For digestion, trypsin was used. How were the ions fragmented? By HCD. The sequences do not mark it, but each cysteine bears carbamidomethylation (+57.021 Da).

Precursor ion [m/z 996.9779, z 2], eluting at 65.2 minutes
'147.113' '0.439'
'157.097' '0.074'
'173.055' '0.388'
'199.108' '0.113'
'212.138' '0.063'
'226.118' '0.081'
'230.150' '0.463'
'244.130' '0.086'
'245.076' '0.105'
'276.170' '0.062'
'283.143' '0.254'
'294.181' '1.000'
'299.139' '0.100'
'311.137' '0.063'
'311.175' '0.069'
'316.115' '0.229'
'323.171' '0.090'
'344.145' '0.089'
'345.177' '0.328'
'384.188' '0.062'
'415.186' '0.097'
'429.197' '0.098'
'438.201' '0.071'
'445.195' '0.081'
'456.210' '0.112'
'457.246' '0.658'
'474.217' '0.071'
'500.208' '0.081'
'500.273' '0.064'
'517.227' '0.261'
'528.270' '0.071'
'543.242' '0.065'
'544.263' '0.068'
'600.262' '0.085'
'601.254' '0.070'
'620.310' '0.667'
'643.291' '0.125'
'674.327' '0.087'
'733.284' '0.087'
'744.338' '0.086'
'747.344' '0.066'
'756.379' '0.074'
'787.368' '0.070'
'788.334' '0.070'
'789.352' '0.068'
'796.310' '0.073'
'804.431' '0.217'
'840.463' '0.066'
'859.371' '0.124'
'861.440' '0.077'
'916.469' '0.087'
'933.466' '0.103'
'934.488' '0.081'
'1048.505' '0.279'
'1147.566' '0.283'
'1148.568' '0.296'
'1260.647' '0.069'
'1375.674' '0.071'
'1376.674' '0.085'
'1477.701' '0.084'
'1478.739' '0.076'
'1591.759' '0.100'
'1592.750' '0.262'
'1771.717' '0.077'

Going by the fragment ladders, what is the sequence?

With a charge of 2+, the precursor at m/z 996.9779 amounts to 1991.941 Da as a neutral molecule.

The y ions, taken from the C-terminus, build up from water plus a proton (19.018):
y1 147.113: +128.095 = K
y2 294.181: +147.068 = F
y3 457.246: +163.065 = Y
y4 620.310: +163.064 = Y
y6 804.431: +184.121 = perhaps A + L/I (order unknown)
y7 933.466: +129.035 = E
y8 1048.505: +115.039 = D
y9 1147.566: +99.061 = V
y10 1260.647: +113.081 = L/I
y11 1375.674: +115.027 = D
y13 1591.759: +216.085 = perhaps D + T, or E + S (order unknown)
MH+ minus the last y ion: 401.19 = a gap of unknown composition

Starting from a proton (1.007), the b series reads from the N-terminus:
b 173.055: +172.048 = perhaps D + G (order unknown)
b 517.227: +344.172 = a gap of unknown composition

b 173.055 plus y 1591.759 differs from the neutral mass plus two protons by 229.14 = perhaps K + T (order unknown)
b 517.227 plus y 1591.759 differs from the neutral mass plus two protons by 115.03 = D
b 517.227 plus y 1375.674 differs from the neutral mass plus two protons by 101.05 = T

The steps fix {172.048}{229.14}DTDLVDE{184.121}YYFK, where a mass stands for residues that they leave open. Mass does not tell L from I, so L stands for either.

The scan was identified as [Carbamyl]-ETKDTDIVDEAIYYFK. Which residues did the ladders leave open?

172.048 Da is [Carbamyl]-E, whose residues add up to 172.048.
229.14 Da is TK, whose residues add up to 229.143.
184.121 Da is AI, whose residues add up to 184.121.
The peptide's calculated mass is 1991.936 Da.

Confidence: confident
Peak annotations: [(147.113, "y1"), (173.055, "b1"), (212.138, "internal TK-H2O"), (230.150, "internal TK"), (244.130, "internal KD"), (245.076, "internal DE"), (276.170, "y2-H2O"), (283.143, "internal YF-CO"), (294.181, "y2"), (311.137, "internal YF"), (316.115, "internal DEA"), (344.145, "internal VDE"), (345.177, "internal TKD"), (384.188, "b3-H2O"), (429.197, "internal DEAI"), (445.195, "internal DTDI"), (457.246, "y3"), (500.208, "b4-NH3"), (517.227, "b4"), (600.262, "b5-H2O"), (601.254, "b5-NH3"), (620.310, "y4"), (787.368, "y13-H2O 2+"), (804.431, "y6"), (933.466, "y7"), (1048.505, "y8"), (1147.566, "y9"), (1148.568, "y9 13C"), (1260.647, "y10"), (1375.674, "y11"), (1376.674, "y11 13C"), (1591.759, "y13")]